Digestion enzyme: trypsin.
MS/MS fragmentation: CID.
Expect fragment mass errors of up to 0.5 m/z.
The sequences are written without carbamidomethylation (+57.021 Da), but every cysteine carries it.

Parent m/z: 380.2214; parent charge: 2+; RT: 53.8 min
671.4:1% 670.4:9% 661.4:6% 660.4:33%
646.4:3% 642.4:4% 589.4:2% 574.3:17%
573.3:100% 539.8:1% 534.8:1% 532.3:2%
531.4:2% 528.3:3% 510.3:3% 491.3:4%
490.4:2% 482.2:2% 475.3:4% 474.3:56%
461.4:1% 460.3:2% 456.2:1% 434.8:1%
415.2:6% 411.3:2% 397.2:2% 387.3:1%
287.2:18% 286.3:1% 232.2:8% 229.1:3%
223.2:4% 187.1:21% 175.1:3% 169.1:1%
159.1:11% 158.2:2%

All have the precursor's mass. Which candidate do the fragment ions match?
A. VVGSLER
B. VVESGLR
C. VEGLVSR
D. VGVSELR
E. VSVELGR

VSVELGR, candidate E. How many b and y ions does each candidate match? 3 for A, 3 for B, 6 for C, 2 for D and 10 for E.

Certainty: 98%
Fragment annotation: a2 = 159.1, y1 = 175.1, b2 = 187.1, y2 = 232.2, y5 2+ = 287.2, b4 = 415.2, y4 = 474.3, y4 M+1 = 475.3, b5-H2O = 510.3, b5 = 528.3, y5 = 573.3, y5 M+1 = 574.3, y6-H2O = 642.4, y6 = 660.4, y6 M+1 = 661.4